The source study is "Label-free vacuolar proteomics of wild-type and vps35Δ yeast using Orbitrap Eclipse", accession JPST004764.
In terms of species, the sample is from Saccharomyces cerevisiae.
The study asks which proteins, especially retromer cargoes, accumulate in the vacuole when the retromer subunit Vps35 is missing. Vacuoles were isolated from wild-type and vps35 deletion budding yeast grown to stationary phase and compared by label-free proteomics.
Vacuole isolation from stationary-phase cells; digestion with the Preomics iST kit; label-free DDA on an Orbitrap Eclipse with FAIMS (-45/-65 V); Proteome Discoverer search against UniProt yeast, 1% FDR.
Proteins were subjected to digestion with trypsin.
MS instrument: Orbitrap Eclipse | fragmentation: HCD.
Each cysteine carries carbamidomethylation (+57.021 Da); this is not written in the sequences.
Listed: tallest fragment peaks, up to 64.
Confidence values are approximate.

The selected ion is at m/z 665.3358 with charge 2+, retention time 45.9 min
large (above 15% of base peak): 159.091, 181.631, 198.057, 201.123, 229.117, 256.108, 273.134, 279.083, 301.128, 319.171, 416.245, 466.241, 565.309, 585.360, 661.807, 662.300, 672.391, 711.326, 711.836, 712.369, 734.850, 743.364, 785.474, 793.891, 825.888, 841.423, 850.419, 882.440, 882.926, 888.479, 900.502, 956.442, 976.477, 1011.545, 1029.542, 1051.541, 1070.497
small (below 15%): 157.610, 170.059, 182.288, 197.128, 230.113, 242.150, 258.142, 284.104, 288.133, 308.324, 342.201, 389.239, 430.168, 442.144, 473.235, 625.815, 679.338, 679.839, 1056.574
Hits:
  NWEDISPVLEK (99%)
PTMs: none
Molecular formula: C60H92N14O20
Calculated mass: 1328.6612 Da
Explained intensity: 33%
Cleavages seen: 6 of 10
Taxon: Saccharomyces cerevisiae
Observed mass: 1328.657 Da
Specificity: one end was not made by the enzyme
Order not fixed by the main ion series: N1-W2, P7-V8, L9-K11
Labelled peaks: y(9) = 1029.542; a(2) = 273.134; y(8) = 900.502; y(5) = 585.360; b(2) = 301.128; y(6) = 672.391; y(7) = 785.474; imm W = 159.091; y(3) = 389.239; VLE internal = 342.201; b(3) = 430.168; b(2)-NH3 = 284.104; y(2)-H2O = 258.142